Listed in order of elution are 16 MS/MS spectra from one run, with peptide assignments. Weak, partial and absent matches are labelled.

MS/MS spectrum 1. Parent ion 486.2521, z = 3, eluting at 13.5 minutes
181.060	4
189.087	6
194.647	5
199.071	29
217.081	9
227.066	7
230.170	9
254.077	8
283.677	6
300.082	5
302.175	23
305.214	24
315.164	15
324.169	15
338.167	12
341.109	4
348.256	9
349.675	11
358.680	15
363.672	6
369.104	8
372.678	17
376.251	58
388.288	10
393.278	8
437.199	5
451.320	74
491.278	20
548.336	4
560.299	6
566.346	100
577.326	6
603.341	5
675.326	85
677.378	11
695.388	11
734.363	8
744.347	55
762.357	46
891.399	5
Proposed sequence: [TMTpro]-ADS[Dehydrated]DSEDK[TMTpro] (prob. 85%)
Error: +0.4 ppm
From protein: Chromobox protein homolog 1 (CBX1, P83916)
Position in protein: 87-94
Ions assigned: int SE-CO at 189.087 | int SE-H2O at 199.071 | int SE at 217.081 | y2^2 at 283.677 | int DS[Dehydrated]D at 300.082 | tag ion at 305.214 | a1 at 348.256 | b1 at 376.251 | y1 at 451.320 | b2 at 491.278 | y2-H2O at 548.336 | b3 at 560.299 | y2 at 566.346 | b4 at 675.326 | y3-H2O at 677.378 | y3 at 695.388 | a5 at 734.363 | b5-H2O at 744.347 | b5 at 762.357 | b6 at 891.399

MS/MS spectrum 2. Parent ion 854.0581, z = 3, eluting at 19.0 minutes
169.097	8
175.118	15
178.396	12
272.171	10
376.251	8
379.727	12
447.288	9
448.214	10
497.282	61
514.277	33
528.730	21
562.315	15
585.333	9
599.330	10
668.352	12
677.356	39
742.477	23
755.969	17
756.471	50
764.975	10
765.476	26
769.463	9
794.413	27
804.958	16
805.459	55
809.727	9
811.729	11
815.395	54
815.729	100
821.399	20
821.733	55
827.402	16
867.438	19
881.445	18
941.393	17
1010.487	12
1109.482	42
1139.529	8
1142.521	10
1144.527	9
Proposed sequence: [TMTpro]-ARPEPGDGLSS[Phospho]PAGGSYETGDR (prob. 80%); [TMTpro]-ARPEPGDGLS[Phospho]SPAGGSYETGDR (prob. 10%)
From protein: Myocyte-specific enhancer factor 2D (MEF2D, Q14814)
Position in protein: 462-483
Ions assigned (top candidate): y1 at 175.118 | b1 at 376.251 | b4^2 at 379.727 | y4 at 448.214 | b7^2 at 514.277 | b9^2 at 599.330 | b11-H3PO4^2 at 677.356 | prec-H3PO4^3 at 821.399 | prec-H3PO4^3+i at 821.733 | y9 at 941.393 | y11 at 1109.482

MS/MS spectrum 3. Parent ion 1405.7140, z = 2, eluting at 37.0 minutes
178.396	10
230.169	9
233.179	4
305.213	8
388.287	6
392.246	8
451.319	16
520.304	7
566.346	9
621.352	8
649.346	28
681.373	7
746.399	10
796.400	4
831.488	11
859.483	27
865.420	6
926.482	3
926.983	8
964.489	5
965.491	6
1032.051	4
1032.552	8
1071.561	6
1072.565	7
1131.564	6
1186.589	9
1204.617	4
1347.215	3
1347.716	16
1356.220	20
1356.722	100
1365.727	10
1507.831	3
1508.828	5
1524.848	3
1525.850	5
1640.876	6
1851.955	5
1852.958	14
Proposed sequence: [TMTpro]-SQEPIPDDQK[TMTpro]VS[Phospho]DDDK[TMTpro] with an M+2 precursor (prob. 99%)
From protein: Protein LYRIC (MTDH, Q86UE4)
Position in protein: 415-430
Ions assigned: tag ion at 305.213 | b1 at 392.246 | y1 at 451.319 | b2 at 520.304 | y2 at 566.346 | a3 at 621.352 | b3 at 649.346 | y3 at 681.373 | b4 at 746.399 | y4 at 796.400 | a5 at 831.488 | b5 at 859.483 | y5-H3PO4 at 865.420 | y11-H3PO4^2 at 926.482 | y11-H3PO4^2+i at 926.983 | y6-H3PO4 at 964.489 | y6-H3PO4+i at 965.491 | b7 at 1071.561 | b7+i at 1072.565 | b8 at 1186.589 | y8-H3PO4 at 1524.848 | y8-H3PO4+i at 1525.850 | y11-H3PO4 at 1851.955 | y11-H3PO4+i at 1852.958

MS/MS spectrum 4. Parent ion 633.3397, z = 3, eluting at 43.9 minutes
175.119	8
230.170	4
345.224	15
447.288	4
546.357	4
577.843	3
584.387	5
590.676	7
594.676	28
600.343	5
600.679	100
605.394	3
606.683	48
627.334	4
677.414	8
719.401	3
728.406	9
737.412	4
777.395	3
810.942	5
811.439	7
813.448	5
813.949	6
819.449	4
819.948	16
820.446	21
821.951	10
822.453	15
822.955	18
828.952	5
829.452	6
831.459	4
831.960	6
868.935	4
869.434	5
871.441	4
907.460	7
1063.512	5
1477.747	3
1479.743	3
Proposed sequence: [TMTpro]-K[TMTpro]SS[Phospho]FNVSDVAR (prob. 75%); [TMTpro]-K[TMTpro]S[Phospho]SFNVSDVAR (prob. 20%)
From protein: Rho GTPase-activating protein 45 (ARHGAP45, Q92619)
Position in protein: 576-586
Ions assigned (top candidate): y1 at 175.119 | y3 at 345.224 | b3-H3PO4^2 at 447.288 | b5-H3PO4^2 at 577.843 | prec-H3PO4^3 at 600.679 | prec-H2O^3 at 627.334 | b8-H3PO4^2 at 728.406 | b8^2 at 777.395 | b10-H3PO4^2 at 813.448 | b10-H3PO4^2+i at 813.949 | y8 at 907.460 | y10-H3PO4 at 1063.512

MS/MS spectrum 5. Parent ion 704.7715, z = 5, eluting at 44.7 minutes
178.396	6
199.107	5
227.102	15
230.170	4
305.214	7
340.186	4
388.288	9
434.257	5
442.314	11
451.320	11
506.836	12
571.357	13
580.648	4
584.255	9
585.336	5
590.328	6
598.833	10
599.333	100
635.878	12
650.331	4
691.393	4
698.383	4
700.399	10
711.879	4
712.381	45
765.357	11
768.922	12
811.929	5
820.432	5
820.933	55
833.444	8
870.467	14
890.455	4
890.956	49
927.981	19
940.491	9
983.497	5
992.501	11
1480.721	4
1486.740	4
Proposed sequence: [TMTpro]-ESEDK[TMTpro]PEIEDVGS[Dehydrated]DEEEEK[TMTpro]K[TMTpro] (prob. 80%)
Ions assigned: int PE-CO at 199.107 | int PE at 227.102 | tag ion at 305.214 | int PEI at 340.186 | b1 at 434.257 | y2^2 at 442.314 | y1 at 451.320 | y3^2 at 506.836 | y4^2 at 571.357 | y10^3 at 580.648 | int PEIED at 584.255 | b5-H2O^2 at 590.328 | b5^2 at 599.333 | y5^2 at 635.878 | b3 at 650.331 | y6-H2O^2 at 691.393 | y6^2 at 700.399 | b7^2 at 712.381 | b4 at 765.357 | b8^2 at 768.922 | y9-H2O^2 at 811.929 | int EEEK[TMTpro] at 820.432 | y9^2 at 820.933 | b9^2 at 833.444 | y10^2 at 870.467 | b10^2 at 890.956 | y11^2 at 927.981 | b11^2 at 940.491 | y12-H2O^2 at 983.497 | y12^2 at 992.501

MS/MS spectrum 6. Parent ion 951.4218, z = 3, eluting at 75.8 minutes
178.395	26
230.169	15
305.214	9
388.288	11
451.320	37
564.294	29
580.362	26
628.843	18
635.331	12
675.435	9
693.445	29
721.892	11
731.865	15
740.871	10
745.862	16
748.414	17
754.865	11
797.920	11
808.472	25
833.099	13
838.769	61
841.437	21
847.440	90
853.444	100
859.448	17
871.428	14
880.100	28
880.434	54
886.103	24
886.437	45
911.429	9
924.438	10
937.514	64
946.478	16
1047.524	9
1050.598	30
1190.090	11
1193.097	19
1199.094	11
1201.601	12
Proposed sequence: [TMTpro]-GSDALS[Phospho]ETS[Phospho]SVS[Phospho]HIEDLEK[TMTpro] (prob. 70%); [TMTpro]-GSDALS[Phospho]ETSS[Phospho]VS[Phospho]HIEDLEK[TMTpro] (prob. 10%); [TMTpro]-GSDALS[Phospho]ETS[Phospho]S[Phospho]VSHIEDLEK[TMTpro] (prob. 5%)
From protein: Pyridoxal-dependent decarboxylase domain-containing protein 1 (PDXDC1, Q6P996)
Position in protein: 713-731
Ions assigned (top candidate): tag ion at 305.214 | y1 at 451.320 | b3 at 564.294 | y2 at 580.362 | y8-H3PO4^2 at 628.843 | b4 at 635.331 | y3-H2O at 675.435 | y3 at 693.445 | y10-H3PO4^2 at 721.892 | b5 at 748.414 | y4 at 808.472 | y5 at 937.514 | b7-H3PO4 at 946.478 | b8-H3PO4 at 1047.524 | y6 at 1050.598

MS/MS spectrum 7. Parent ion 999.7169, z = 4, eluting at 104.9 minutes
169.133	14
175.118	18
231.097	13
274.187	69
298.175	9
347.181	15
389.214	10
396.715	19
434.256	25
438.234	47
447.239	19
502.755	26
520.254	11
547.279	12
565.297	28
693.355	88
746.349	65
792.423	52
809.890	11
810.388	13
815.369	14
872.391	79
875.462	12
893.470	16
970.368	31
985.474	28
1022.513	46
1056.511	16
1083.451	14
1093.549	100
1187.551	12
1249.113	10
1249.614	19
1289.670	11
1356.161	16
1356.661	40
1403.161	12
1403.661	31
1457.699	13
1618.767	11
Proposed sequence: [TMTpro]-EMQVTEAPVTQEAVN[Deamidated]GHGALEVDMALGS[Phospho]PEMDVR (prob. 85%)
Error: +1.5 ppm
From protein: DNA-directed RNA polymerase I subunit RPA34 (POLR1G, O15446)
Position in protein: 178-211
Ions assigned: y1 at 175.118 | int TE at 231.097 | y2 at 274.187 | int PVT at 298.175 | y3 at 389.214 | b1 at 434.256 | y4 at 520.254 | b2 at 565.297 | b3 at 693.355 | y6 at 746.349 | b4 at 792.423 | y7-H3PO4 at 815.369 | y8-H3PO4 at 872.391 | b5-H2O at 875.462 | b5 at 893.470 | y8 at 970.368 | y9-H3PO4 at 985.474 | b6 at 1022.513 | y10-H3PO4 at 1056.511 | y9 at 1083.451 | b7 at 1093.549 | y11-H3PO4 at 1187.551 | b21^2 at 1249.113 | b21^2+i at 1249.614 | b9 at 1289.670 | b23^2 at 1356.161 | b23^2+i at 1356.661 | y27-H3PO4^2 at 1403.161 | y27-H3PO4^2+i at 1403.661

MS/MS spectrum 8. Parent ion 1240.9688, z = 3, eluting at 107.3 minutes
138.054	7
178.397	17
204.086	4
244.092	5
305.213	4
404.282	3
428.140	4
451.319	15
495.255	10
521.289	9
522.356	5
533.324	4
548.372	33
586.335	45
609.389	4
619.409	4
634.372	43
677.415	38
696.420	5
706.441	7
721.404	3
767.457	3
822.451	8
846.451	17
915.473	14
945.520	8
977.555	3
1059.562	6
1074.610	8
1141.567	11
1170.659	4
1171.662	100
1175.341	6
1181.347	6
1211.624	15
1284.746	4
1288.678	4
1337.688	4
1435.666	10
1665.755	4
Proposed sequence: [TMTpro]-SELPDS[Phospho]PEPVTEINEDSVLIPPTAQPEK[TMTpro] with an M+1 precursor (prob. 90%)
From protein: Partner and localizer of BRCA2 (PALB2, Q86YC2)
Position in protein: 204-231
Ions assigned: int NE at 244.092 | tag ion at 305.213 | y1 at 451.319 | int PPTAQ at 495.255 | b2 at 521.289 | y8^2 at 586.335 | b3 at 634.372 | y3 at 677.415 | b5 at 846.451 | b6-H3PO4 at 915.473 | y6 at 977.555 | y7 at 1074.610 | b8-H3PO4 at 1141.567 | y8 at 1171.662 | y9 at 1284.746 | b10-H3PO4 at 1337.688 | b10 at 1435.666 | b12 at 1665.755

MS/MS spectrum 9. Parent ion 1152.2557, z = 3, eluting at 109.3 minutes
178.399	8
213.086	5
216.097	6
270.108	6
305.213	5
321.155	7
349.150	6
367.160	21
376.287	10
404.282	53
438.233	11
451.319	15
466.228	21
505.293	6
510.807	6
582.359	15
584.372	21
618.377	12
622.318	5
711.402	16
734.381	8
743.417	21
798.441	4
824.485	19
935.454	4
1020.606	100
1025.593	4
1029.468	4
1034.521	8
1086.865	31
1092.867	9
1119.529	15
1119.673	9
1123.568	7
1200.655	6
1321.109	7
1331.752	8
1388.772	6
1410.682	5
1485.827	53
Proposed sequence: [TMTpro]-VPT[Phospho]PSSVASAETNSQQPGPDVPVLEMK[TMTpro] with an M+1 precursor (prob. 80%); [TMTpro]-VPTPS[Phospho]SVASAETNSQQPGPDVPVLEMK[TMTpro] with an M+1 precursor (prob. 10%)
From protein: CREB-binding protein (CREBBP, Q92793)
Position in protein: 972-998
Ions assigned (top candidate): int PD at 213.086 | int TN at 216.097 | int GPD at 270.108 | tag ion at 305.213 | int PGPD at 367.160 | a1 at 376.287 | b1 at 404.282 | y1 at 451.319 | int PGPDV at 466.228 | y6^2 at 510.807 | y2 at 582.359 | b3-H3PO4 at 584.372 | y3 at 711.402 | y11^2 at 743.417 | y12-H2O^2 at 798.441 | y4 at 824.485 | b6-H2O at 935.454 | y6 at 1020.606 | b8-H3PO4 at 1025.593 | b7-H2O at 1034.521 | y7 at 1119.673 | b8 at 1123.568 | y9 at 1331.752 | y10 at 1388.772 | b11 at 1410.682 | y11 at 1485.827

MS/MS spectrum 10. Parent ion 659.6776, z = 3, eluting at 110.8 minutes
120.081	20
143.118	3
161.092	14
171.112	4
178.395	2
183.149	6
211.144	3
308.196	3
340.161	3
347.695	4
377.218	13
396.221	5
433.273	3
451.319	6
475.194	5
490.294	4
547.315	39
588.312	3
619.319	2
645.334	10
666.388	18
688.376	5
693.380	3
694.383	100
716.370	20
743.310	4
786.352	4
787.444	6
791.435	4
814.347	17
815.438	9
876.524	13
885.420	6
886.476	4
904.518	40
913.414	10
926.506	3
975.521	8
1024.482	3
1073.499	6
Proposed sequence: [TMTpro]-GAGGFPLPPLS[Phospho]PGGGAVAA (prob. 90%)
Error: +0.8 ppm
From protein: SWI/SNF-related matrix-associated actin-dependent regulator of chromatin subfamily D member 2 (SMARCD2, Q92925)
Position in protein: 5-23
Cleavage: one end was not made by the enzyme
Ions assigned: F immonium at 120.081 | int AV-CO at 143.118 | y2 at 161.092 | int AV at 171.112 | int PL-CO at 183.149 | int PL at 211.144 | int PLP at 308.196 | int PGGGA at 340.161 | b2 at 433.273 | int PPLS[Phospho] at 475.194 | b3 at 490.294 | b4 at 547.315 | a5 at 666.388 | b5 at 694.383 | b6 at 791.435 | a7 at 876.524 | b7 at 904.518 | y12-H3PO4 at 975.521 | y12 at 1073.499

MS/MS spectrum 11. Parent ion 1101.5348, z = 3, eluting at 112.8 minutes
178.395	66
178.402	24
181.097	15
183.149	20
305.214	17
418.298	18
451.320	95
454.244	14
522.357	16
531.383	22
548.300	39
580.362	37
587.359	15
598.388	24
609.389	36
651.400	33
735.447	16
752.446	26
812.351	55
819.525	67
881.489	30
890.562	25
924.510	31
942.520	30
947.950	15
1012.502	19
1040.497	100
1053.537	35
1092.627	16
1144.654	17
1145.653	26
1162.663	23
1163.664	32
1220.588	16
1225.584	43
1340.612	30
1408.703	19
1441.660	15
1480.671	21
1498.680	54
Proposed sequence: [TMTpro]-SS[Phospho]SPSPLPTLGPLWGTN[Deamidated]GDGDETAEK[TMTpro] (prob. 90%)
Error: -1.9 ppm
From protein: GRB10-interacting GYF protein 1 (GIGYF1, O75420)
Position in protein: 366-391
Ions assigned: tag ion at 305.214 | y1 at 451.320 | int GPLW at 454.244 | b3-H3PO4 at 548.300 | y2 at 580.362 | y3 at 651.400 | y4 at 752.446 | b5-H2O at 812.351 | y5 at 881.489 | b7-H3PO4 at 942.520 | y15^2 at 947.950 | a7 at 1012.502 | b7 at 1040.497 | y7 at 1053.537 | b9-H2O at 1220.588 | y9 at 1225.584 | y10 at 1340.612 | b11 at 1408.703 | y11 at 1441.660 | y12-H2O at 1480.671 | y12 at 1498.680

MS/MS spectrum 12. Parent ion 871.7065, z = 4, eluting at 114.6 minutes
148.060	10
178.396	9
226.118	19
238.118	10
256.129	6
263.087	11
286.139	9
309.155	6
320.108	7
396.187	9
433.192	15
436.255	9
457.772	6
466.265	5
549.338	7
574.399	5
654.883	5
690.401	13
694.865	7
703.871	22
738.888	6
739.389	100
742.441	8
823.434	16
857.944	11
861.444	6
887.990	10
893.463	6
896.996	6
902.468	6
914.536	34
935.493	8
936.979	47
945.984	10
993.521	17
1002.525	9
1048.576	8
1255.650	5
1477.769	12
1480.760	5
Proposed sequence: [TMTpro]-IRPSSS[Phospho]PPTVAPASASLPQPILSNQGILGDE (prob. 60%); [TMTpro]-IRPS[Phospho]SSPPTVAPASASLPQPILSNQGILGDE (prob. 15%); [TMTpro]-IRPSS[Phospho]SPPTVAPASASLPQPILSNQGILGDE (prob. 15%)
From protein: Isoform 4 of Nischarin (NISCH, Q9Y2I1-4)
Position in protein: 485-515
Ions assigned (top candidate): y1 at 148.060 | int PQ at 226.118 | int PAS-H2O at 238.118 | int PAS at 256.129 | y2 at 263.087 | int LGD at 286.139 | y3 at 320.108 | y4 at 433.192 | int LPQP at 436.255 | b6-H3PO4^2 at 457.772 | int PPTVA at 466.265 | int PQPIL at 549.338 | b2 at 574.399 | b10-H3PO4^2 at 654.883 | b11-H3PO4^2 at 690.401 | b10-H2O^2 at 694.865 | b10^2 at 703.871 | b11^2 at 739.389 | b13^2 at 823.434 | b14-H2O^2 at 857.944 | b15-H2O^2 at 893.463 | b16-H3PO4^2 at 896.996 | b15^2 at 902.468 | b6-H3PO4 at 914.536 | b16-H2O^2 at 936.979 | b16^2 at 945.984 | b17-H2O^2 at 993.521 | b17^2 at 1002.525 | y12 at 1255.650 | b11 at 1477.769 | y14 at 1480.760

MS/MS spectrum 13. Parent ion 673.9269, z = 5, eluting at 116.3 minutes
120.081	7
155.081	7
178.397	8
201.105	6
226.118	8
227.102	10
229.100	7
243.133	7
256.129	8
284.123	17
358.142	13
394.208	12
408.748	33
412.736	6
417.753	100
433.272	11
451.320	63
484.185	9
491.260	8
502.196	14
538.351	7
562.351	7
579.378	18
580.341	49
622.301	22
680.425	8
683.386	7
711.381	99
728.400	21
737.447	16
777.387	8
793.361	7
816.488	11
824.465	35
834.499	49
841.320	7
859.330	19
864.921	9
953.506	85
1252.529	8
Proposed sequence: [TMTpro]-GAFMLEPEGMSPMEPAGVS[Phospho]PMPGTQK[TMTpro] with an M+1 precursor (prob. 85%)
From protein: Condensin-2 complex subunit H2 (NCAPH2, Q6IBW4)
Position in protein: 190-215
Ions assigned: F immonium at 120.081 | int PG at 155.081 | int PM-CO at 201.105 | int PAG at 226.118 | int EP at 227.102 | int PM at 229.100 | int LE at 243.133 | int PGT at 256.129 | int PEG at 284.123 | int PME at 358.142 | y5-H2O^2 at 408.748 | y5^2 at 417.753 | b2 at 433.272 | y1 at 451.320 | int PEGMS at 502.196 | y2-NH3 at 562.351 | y2 at 579.378 | b3 at 580.341 | y3 at 680.425 | a4 at 683.386 | b4 at 711.381 | y12-H3PO4^2 at 728.400 | y4 at 737.447 | y12^2 at 777.387 | y5-H2O at 816.488 | b5 at 824.465 | y5 at 834.499 | b6 at 953.506

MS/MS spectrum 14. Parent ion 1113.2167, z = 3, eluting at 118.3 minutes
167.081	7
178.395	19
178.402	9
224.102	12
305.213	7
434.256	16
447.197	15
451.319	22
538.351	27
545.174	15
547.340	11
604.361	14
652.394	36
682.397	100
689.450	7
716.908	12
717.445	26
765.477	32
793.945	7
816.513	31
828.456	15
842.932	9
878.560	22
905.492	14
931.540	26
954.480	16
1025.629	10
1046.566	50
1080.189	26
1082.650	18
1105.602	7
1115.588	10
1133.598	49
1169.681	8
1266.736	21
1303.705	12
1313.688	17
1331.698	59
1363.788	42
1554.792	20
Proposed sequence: [TMTpro]-ELGLVDDSPTPGS[Phospho]PGS[Phospho]PPSGFLLNSK[TMTpro] with an M+1 precursor (prob. 99%)
From protein: Zinc finger protein GLIS2 (GLIS2, Q9BZE0)
Position in protein: 39-64
Ions assigned: tag ion at 305.213 | b1 at 434.256 | y1 at 451.319 | y2 at 538.351 | b2 at 547.340 | b3 at 604.361 | y3 at 652.394 | y10^2 at 682.397 | a4 at 689.450 | y11-H3PO4^2 at 716.908 | b4 at 717.445 | y4 at 765.477 | y13-H3PO4^2 at 793.945 | b5 at 816.513 | y13^2 at 842.932 | y5 at 878.560 | b6 at 931.540 | y16-H3PO4^2 at 954.480 | y6 at 1025.629 | b7 at 1046.566 | y7 at 1082.650 | a8 at 1105.602 | b8-H2O at 1115.588 | b8 at 1133.598 | y8 at 1169.681 | y9 at 1266.736 | a10 at 1303.705 | b10-H2O at 1313.688 | b10 at 1331.698 | y10 at 1363.788 | b13-H3PO4 at 1554.792

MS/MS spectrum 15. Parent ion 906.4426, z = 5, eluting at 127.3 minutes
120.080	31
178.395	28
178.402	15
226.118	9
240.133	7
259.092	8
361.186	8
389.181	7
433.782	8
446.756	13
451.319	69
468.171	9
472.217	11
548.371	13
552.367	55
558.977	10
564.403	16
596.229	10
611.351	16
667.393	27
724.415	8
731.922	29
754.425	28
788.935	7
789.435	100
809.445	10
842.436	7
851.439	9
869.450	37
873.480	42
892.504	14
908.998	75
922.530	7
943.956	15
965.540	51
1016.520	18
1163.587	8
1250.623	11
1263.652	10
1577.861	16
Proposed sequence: [TMTpro]-EK[TMTpro]PEEIQDPAALTS[Phospho]DAEQPSGFTFSFFDSDTK[TMTpro] with an M+1 precursor (prob. 65%); [TMTpro]-EK[TMTpro]PEEIQDPAALT[Phospho]SDAEQPSGFTFSFFDSDTK[TMTpro] with an M+1 precursor (prob. 15%); [TMTpro]-EK[TMTpro]PEEIQDPAALTSDAEQPS[Phospho]GFTFSFFDSDTK[TMTpro] with an M+1 precursor (prob. 10%); [TMTpro]-EK[TMTpro]PEEIQDPAALT[Phospho]SDAEQ[Deamidated]PSGFTFSFFDSDTK[TMTpro] (prob. 5%)
From protein: Nucleolar protein 8 (NOL8, Q76FK4)
Position in protein: 1023-1054
Ions assigned (top candidate): F immonium at 120.080 | int QP at 226.118 | int PAA at 240.133 | int EE at 259.092 | int PSGF at 389.181 | b2^2 at 433.782 | y1 at 451.319 | y2 at 552.367 | b5^2 at 611.351 | y3 at 667.393 | b7^2 at 731.922 | y4 at 754.425 | b8^2 at 789.435 | y5-H2O at 851.439 | y5 at 869.450 | b10^2 at 873.480 | b11^2 at 908.998 | y14^2 at 943.956 | b12^2 at 965.540 | y6 at 1016.520 | y7 at 1163.587 | y8 at 1250.623 | b8 at 1577.861

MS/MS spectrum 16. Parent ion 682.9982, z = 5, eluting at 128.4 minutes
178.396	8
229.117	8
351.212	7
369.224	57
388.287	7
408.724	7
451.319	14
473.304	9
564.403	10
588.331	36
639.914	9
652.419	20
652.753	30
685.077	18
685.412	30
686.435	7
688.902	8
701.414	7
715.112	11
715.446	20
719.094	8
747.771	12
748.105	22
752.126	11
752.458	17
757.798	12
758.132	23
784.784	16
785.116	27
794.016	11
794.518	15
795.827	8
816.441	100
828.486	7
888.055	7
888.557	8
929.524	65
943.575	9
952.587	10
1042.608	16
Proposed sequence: [TMTpro]-PADLDLIQSTPFK[TMTpro]PLALK[TMTpro]T[Phospho]PPR (prob. 90%)
Error: -0.4 ppm
From protein: Mitochondrial fission factor (MFF, Q9GZY8)
Position in protein: 97-118
Ions assigned: int DL at 229.117 | y3-H2O at 351.212 | y3 at 369.224 | b2 at 473.304 | b3 at 588.331 | y9-H3PO4^2 at 639.914 | y12^3 at 685.077 | y12^3+i at 685.412 | y9^2 at 688.902 | b4 at 701.414 | y14^3 at 747.771 | y14^3+i at 748.105 | b5 at 816.441 | b6 at 929.524 | b7 at 1042.608

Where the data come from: Sample organism: Homo sapiens. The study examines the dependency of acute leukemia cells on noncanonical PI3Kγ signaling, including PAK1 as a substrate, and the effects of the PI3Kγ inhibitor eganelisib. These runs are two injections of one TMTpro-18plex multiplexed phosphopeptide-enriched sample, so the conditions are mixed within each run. Sample details: extract: phosphopeptide enrichment (Fe-NTA). Protease for the digest: trypsin. Instrument used: Orbitrap Fusion Lumos. Fragmentation used: HCD.